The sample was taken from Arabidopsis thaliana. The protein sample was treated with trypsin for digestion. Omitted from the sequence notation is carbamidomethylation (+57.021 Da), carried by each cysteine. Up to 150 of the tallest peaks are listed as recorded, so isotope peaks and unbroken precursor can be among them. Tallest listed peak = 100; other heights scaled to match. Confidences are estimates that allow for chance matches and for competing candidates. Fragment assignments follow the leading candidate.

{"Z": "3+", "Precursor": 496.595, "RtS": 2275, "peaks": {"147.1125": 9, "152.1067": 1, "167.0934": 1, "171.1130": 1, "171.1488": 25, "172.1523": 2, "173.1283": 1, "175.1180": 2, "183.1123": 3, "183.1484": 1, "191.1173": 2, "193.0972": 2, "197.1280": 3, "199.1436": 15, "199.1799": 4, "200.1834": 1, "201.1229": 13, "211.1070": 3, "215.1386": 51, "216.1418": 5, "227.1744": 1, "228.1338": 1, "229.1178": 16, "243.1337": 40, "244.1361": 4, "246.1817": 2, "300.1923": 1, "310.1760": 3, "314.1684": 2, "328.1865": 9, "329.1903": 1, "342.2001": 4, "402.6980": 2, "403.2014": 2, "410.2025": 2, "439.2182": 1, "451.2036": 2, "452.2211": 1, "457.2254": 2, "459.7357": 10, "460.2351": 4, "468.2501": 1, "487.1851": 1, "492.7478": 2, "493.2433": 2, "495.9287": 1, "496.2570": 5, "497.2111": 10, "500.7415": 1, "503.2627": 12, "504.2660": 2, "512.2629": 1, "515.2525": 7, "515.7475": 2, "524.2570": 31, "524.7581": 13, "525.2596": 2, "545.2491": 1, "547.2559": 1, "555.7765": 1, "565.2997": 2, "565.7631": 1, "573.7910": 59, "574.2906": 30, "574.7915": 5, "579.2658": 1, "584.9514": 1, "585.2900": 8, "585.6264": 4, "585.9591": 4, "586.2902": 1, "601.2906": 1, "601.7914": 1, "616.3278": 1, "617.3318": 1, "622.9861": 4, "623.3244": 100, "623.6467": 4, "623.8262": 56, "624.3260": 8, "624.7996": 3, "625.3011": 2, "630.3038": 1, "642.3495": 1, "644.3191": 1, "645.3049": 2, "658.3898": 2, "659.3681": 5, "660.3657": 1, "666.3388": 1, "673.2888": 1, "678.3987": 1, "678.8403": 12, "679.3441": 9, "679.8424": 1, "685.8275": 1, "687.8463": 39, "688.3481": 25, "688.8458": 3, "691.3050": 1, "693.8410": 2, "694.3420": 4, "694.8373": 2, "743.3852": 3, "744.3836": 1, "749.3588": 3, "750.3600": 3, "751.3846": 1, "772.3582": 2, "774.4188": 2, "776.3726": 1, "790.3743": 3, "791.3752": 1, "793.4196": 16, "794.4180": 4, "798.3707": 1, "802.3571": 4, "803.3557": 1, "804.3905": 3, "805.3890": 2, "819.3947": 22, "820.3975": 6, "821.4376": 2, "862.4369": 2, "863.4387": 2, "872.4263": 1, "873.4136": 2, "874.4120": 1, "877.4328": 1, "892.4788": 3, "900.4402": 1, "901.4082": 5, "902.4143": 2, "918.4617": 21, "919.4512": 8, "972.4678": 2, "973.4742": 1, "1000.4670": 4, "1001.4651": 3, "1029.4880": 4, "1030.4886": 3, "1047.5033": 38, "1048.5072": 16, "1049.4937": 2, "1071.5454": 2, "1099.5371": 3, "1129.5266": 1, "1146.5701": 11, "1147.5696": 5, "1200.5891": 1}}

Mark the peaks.
- 147.1125: y1
- 246.1817: y2
- 503.2627: y4
- 659.3681: y5
- 819.3947: y6
- 410.2025: y6^2
- 918.4617: y7
- 459.7357: y7^2
- 1047.5033: y8
- 524.2570: y8^2
- 1146.5701: y9
- 573.7910: y9^2
- 623.3244: y10^2
- 687.8463: y11^2
- 243.1337: b2
- 342.2001: b3
- 1029.4880: y8-H2O
- 515.2525: y8-H2O^2
- 515.7475: y8-NH3^2
- 678.8403: y11-H2O^2
- 215.1386: a2
- 744.3836: p^2
- 171.1488: int(VV-CO)
- 199.1436: int(VV)
- 201.1229: int(EV-CO)
- 211.1070: int(EV-H2O)
- 229.1178: int(EV)
- 310.1760: int(EVV-H2O)
- 328.1865: int(EVV)
- 457.2254: int(EVVE)
- 545.2491: int(EVCR)
- 172.1523: int(VV-CO) isotope
- 216.1418: a2 isotope
- 244.1361: b2 isotope
- 329.1903: int(EVV) isotope
- 460.2351: y7^2 isotope
- 504.2660: y4 isotope
- 524.7581: y8^2 isotope
- 525.2596: y8^2 2nd isotope
- 574.2906: y9^2 isotope
- 574.7915: y9^2 2nd isotope
- 623.8262: y10^2 isotope
- 624.3260: y10^2 2nd isotope
- 660.3657: y5 isotope
- 679.3441: y11-H2O^2 isotope
- 679.8424: y11-H2O^2 2nd isotope
- 688.3481: y11^2 isotope
- 688.8458: y11^2 2nd isotope
- 820.3975: y6 isotope
- 1030.4886: y8-H2O isotope
- 1048.5072: y8 isotope
- 1147.5696: y9 isotope

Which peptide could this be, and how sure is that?
LEVVEVCRPCVK, high

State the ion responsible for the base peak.
m/z 623.3244 is due to y10^2, that is, the last 10 residues (VVEVCRPCVK), charge 2+.

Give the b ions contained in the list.
b2 and b3.